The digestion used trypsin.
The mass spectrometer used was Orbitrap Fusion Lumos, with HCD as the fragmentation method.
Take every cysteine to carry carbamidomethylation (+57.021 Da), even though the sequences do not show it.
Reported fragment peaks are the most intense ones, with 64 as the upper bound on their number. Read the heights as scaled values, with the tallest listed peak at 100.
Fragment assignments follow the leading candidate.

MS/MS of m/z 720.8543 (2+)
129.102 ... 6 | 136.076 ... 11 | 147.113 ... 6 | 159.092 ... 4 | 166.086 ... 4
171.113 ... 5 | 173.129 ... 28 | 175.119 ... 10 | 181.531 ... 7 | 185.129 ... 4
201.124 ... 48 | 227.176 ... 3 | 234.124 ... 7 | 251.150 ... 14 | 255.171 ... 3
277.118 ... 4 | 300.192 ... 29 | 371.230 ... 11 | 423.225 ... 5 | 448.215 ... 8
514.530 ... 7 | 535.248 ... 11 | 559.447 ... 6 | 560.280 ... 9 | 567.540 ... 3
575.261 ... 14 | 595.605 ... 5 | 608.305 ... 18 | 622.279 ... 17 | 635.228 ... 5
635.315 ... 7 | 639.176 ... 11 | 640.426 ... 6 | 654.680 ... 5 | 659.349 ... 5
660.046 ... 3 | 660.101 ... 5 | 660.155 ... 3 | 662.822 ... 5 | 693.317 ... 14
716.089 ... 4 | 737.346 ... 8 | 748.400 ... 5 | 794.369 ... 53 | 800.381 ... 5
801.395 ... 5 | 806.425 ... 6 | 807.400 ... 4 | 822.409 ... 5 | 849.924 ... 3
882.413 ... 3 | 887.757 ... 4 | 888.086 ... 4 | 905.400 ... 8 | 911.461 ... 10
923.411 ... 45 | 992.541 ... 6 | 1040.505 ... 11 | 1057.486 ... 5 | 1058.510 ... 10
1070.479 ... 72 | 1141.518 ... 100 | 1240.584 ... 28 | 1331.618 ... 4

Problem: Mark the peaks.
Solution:
  129.10 y(1)-18
  147.11 y(1)
  171.11 internal VA
  173.13 a(2)
  201.12 b(2)
  277.12 internal FE
  300.19 b(3)
  371.23 b(4)
  423.23 y(3)
  608.31 y(5)
  737.35 y(6)
  794.37 y(7)
  905.40 y(8)-18
  923.41 y(8)
  1070.48 y(9)
  1141.52 y(10)
  1240.58 y(11)

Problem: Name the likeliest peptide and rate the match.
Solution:
1. SLVAFEGEGQFEK - very high
Further peaks fit a co-eluting peptide: LHSFESHKDEIFQVQWSPHNETILASSGTDR [z=5] - y(1) 175.12, b(2) 251.15, y(4) 448.22, y(5) 535.25, y(6) 622.28, y(7) 693.32